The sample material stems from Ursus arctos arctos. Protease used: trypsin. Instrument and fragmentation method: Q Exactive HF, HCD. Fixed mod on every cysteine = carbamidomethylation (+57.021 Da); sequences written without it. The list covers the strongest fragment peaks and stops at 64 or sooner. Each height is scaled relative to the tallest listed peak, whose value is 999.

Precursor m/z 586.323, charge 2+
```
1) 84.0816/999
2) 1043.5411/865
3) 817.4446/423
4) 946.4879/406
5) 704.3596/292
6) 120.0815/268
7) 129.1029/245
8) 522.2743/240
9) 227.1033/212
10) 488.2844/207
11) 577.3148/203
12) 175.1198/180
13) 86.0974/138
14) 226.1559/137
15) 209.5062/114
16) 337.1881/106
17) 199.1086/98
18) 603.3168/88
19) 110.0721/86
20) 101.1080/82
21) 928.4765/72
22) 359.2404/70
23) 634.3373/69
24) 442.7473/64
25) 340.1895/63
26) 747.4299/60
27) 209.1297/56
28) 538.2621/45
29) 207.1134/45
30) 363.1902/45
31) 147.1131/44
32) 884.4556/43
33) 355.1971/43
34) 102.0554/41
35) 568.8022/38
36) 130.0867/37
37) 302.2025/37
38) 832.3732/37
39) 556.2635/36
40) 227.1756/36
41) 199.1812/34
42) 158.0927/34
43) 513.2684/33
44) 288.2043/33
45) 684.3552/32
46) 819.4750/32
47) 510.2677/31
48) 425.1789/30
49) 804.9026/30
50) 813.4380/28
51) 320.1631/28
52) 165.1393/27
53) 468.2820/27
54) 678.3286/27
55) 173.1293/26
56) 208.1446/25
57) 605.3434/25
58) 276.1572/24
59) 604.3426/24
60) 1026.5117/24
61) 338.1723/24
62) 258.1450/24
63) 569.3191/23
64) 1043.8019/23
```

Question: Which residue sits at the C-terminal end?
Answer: It is arginine (R).

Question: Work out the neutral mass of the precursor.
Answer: It comes to 1170.631 Da, via (m/z − 1.00728) × 2.

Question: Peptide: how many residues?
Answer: A total of 10 residues.

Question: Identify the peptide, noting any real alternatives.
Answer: KPELTDEALR
Certainty: 99%

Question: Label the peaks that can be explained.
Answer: 175.1198 -> y1; 288.2043 -> y2; 359.2404 -> y3; 488.2844 -> y4; 603.3168 -> y5; 704.3596 -> y6; 817.4446 -> y7; 946.4879 -> y8; 1043.5411 -> y9; 522.2743 -> y9 2+; 226.1559 -> b2; 355.1971 -> b3; 468.2820 -> b4; 684.3552 -> b6; 158.0927 -> y1-NH3; 928.4765 -> y8-H2O; 1026.5117 -> y9-NH3; 513.2684 -> y9-H2O 2+; 208.1446 -> b2-H2O; 209.1297 -> b2-NH3; 337.1881 -> b3-H2O; 338.1723 -> b3-NH3; 101.1080 -> a1; 577.3148 -> prec-H2O 2+; 199.1086 -> int. PE-CO; 227.1033 -> int. PE; 340.1895 -> int. PEL; 556.2635 -> int. PELTD; 84.0816 -> K-NH3 immonium; 86.0974 -> L/I immonium; 102.0554 -> E immonium

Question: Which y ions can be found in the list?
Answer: y1, y2, y3, y4, y5, y6, y7, y8 and y9.

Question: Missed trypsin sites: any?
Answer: Count: 0.

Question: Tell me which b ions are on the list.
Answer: b2, b3, b4 and b6.